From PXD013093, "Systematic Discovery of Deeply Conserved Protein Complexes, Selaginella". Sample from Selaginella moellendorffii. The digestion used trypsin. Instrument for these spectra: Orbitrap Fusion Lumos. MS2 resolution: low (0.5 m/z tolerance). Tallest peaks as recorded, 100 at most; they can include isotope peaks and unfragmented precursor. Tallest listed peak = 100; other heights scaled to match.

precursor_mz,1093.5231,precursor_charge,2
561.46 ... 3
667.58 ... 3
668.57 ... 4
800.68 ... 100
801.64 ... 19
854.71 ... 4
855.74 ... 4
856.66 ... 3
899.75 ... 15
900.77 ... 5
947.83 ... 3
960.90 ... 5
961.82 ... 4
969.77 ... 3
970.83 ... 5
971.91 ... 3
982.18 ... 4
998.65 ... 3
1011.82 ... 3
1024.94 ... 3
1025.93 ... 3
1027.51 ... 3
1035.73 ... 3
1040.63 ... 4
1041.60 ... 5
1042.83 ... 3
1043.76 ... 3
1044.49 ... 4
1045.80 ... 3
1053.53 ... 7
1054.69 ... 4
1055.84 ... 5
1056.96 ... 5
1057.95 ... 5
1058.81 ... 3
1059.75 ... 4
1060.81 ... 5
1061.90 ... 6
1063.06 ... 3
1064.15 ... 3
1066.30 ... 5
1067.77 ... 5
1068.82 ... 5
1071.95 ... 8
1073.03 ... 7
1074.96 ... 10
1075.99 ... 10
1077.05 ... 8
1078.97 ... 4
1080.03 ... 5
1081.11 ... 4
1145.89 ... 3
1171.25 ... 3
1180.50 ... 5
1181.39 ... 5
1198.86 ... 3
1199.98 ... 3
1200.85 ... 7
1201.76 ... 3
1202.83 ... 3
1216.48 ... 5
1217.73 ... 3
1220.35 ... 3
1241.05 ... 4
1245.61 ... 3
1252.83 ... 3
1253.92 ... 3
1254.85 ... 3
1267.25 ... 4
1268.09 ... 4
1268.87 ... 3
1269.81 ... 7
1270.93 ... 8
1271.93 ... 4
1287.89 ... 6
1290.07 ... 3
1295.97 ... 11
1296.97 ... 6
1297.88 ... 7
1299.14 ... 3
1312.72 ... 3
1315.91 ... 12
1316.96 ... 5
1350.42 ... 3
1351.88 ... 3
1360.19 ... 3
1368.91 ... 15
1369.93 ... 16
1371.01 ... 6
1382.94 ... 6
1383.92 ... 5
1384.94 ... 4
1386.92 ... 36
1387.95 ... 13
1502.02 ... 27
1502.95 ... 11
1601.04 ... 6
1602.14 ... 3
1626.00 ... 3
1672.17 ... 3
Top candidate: ELANSAVWDDDAVPAALDSAR
Certainty: 0.90
Next best: none in contention
Formula: C93H144N26O35; Theoretical neutral mass: 2185.0287 Da; Explained intensity: 54%; Cleavages seen: 8 of 20; Observed mass: 2185.032 Da; Residues the ladder does not order: E1-A6, P14-A16, L17-R21
Peak labels: y5 561.46, b7-18 667.58, b7-17 668.57, y8 800.68, y8 isotope 801.64, b8-17 854.71, y9 899.75, y9 isotope 900.77, b9-17 969.77, y10 970.83, y10 isotope 971.91, y11-18 1067.77, y11-17 1068.82, y12 1200.85, y12 isotope 1201.76, b12-18 1269.81, b12 1287.89, y13-18 1297.88, y13 1315.91, y13 isotope 1316.96, b13-18 1368.91, b13-17 1369.93, b13-17 isotope 1371.01, b13 1386.92, b13 isotope 1387.95, y14 1502.02, y14 isotope 1502.95, y15 1601.04, y15 isotope 1602.14, b16 1626.00